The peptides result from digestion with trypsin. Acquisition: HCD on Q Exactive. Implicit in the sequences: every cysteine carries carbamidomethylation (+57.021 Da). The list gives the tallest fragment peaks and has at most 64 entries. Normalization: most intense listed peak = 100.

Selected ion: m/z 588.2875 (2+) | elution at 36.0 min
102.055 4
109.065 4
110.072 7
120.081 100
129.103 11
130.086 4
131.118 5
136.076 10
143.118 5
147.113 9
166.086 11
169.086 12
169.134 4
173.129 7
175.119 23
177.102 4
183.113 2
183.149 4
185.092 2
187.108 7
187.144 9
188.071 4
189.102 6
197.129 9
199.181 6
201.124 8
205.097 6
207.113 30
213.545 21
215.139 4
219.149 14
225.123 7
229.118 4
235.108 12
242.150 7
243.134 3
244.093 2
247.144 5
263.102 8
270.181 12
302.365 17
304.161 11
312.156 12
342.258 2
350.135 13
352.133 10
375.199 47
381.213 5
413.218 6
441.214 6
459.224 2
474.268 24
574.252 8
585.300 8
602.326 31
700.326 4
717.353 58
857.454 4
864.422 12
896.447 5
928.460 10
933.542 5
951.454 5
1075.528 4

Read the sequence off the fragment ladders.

The precursor ion at m/z 588.2875 carries charge 2+, so its neutral mass is 1174.560 Da.

From a start of water plus a proton (19.018), the y ions read from the C-terminal end:
y1 175.119: +156.101 = R
y2 304.161: +129.042 = E
y3 375.199: +71.038 = A
y4 474.268: +99.069 = V
y5 602.326: +128.058 = Q
y6 717.353: +115.027 = D
y7 864.422: +147.069 = F
y8 951.454: +87.032 = S
Going from the last y ion to the whole peptide (MH+): 224.11 = a gap (residues unknown)

The b series goes from the N-terminus, and its starting value is a proton (1.007):
b? 225.123: +224.116 = a gap (residues unknown)
b? 312.156: +87.033 = S
b? 459.224: +147.068 = F
b? 574.252: +115.028 = D

Combined: [gap 224.116]SFDQVAER. These steps give only the mass of each gap.

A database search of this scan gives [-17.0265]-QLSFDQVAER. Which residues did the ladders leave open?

224.116 = [-17.0265]-QL (calculated 224.116)
Calculated mass 1174.562 Da; observed 1174.560 Da.

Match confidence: high, 99%
Matched peaks: imm(F) 120.081 | y6+ 717.353 | y3+ 375.199 | y5+ 602.326 | b2-H2O+ 207.113 | y4+ 474.268 | y1+ 175.119 | internal SFD 350.135 | y7+ 864.422 | b3+ 312.156 | internal SF 235.108 | y2+ 304.161 | a2+ 197.129 | b5+ 574.252 | y5-NH3+ 585.300 | internal FD 263.102 | internal LS 201.124 | b2+ 225.123 | internal LS-CO 173.129 | b4-H2O+ 441.214 | y8+ 951.454 | y6-NH3+ 700.326 | imm(E) 102.055 | internal LS-H2O 183.113 | b4+ 459.224 | internal DQ 244.093